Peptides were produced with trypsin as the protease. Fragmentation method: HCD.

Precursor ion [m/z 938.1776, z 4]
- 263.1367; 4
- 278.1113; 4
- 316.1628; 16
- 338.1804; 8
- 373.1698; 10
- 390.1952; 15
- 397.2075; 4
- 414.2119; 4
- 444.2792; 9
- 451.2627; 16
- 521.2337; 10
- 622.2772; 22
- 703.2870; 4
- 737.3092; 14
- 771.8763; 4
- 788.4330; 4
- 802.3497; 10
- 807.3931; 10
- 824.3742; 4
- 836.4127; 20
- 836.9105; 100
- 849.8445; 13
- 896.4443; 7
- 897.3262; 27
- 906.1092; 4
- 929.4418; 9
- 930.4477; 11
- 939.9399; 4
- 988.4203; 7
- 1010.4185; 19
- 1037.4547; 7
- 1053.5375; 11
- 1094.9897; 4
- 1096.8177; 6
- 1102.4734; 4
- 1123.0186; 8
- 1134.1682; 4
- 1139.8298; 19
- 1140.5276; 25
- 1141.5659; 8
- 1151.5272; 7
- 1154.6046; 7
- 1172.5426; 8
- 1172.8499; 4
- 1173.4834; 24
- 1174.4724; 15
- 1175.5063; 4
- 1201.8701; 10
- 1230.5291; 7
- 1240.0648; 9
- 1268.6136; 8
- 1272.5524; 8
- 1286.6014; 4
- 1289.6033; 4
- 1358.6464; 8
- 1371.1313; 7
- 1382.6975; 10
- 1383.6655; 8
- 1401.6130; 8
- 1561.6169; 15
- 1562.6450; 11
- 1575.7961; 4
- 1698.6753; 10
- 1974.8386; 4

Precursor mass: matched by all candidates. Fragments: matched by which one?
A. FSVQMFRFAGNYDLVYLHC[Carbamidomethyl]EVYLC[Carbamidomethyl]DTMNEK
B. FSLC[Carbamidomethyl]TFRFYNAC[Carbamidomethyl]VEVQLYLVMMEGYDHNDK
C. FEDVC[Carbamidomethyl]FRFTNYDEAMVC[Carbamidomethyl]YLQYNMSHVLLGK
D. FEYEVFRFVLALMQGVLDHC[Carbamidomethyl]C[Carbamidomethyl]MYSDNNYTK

FSVQMFRFAGNYDLVYLHC[Carbamidomethyl]EVYLC[Carbamidomethyl]DTMNEK, option A. b and y ions with a match: 19 for A, 2 for B, 2 for C and 2 for D.

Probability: 0.99
Assigned peaks: 316.16 b3-18, 373.17 y3-17, 390.20 y3, 414.21 int(YLH), 521.23 y4, 622.28 y5, 737.31 y6, 849.84 y13^2, 896.44 b7, 897.33 y7, 1010.42 y8, 1037.45 y16^2, 1096.82 y26^3, 1151.53 y18^2, 1172.54 y28^3, 1173.48 y9, 1201.87 b29^3, 1272.55 y10, 1401.61 y11, 1561.62 y12, 1698.68 y13, 1974.84 y15